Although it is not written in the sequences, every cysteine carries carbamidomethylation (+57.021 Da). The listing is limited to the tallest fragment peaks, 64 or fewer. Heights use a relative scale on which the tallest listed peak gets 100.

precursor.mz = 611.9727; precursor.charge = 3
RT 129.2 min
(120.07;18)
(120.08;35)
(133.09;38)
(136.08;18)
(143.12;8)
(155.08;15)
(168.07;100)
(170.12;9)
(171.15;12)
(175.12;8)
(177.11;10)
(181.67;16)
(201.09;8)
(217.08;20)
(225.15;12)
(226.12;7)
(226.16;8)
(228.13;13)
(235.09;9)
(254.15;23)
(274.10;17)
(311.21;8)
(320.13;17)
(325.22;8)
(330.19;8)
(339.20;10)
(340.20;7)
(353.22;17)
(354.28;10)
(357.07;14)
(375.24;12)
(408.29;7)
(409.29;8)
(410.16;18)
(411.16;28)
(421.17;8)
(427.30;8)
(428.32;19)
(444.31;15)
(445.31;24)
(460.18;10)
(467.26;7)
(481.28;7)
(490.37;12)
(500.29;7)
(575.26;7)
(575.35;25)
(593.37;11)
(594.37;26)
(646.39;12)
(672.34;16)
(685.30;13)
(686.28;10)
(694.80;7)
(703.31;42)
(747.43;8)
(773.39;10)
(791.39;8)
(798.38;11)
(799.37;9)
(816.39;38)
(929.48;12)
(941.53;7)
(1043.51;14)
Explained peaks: 120.07 (y1), 235.09 (y2), 791.39 (y8), 575.26 (b5), 703.31 (b7), 816.39 (b8), 929.48 (b9), 1043.51 (b10), 217.08 (y2-H2O), 274.10 (y3-H2O), 421.17 (y4-H2O), 773.39 (y8-H2O), 460.18 (b4-H2O), 685.30 (b7-H2O), 686.28 (b7-NH3), 798.38 (b8-H2O), 799.37 (b8-NH3), 226.12 (internal-PAG), 254.15 (internal-PGV), 320.13 (internal-FGD), 339.20 (internal-PAGI), 353.22 (internal-PGVV), 500.29 (internal-PGVVF), 120.08 (immonium F)
Rank 1: QSFDPAGILNPGVVFGDT 90%
Monoisotopic mass: 1832.8945 Da | Error: +1.0 ppm | Bond coverage: 7 of 17 | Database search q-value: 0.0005 | From protein: Uncharacterized FAD-linked oxidoreductase Rv2280 (Rv2280, P9WIT1) | Organism: Mycobacterium tuberculosis

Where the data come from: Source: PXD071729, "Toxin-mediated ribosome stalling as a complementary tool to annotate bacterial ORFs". Sample: Mycobacterium tuberculosis H37Rv. For digestion, trypsin was used. Acquired on Orbitrap Eclipse.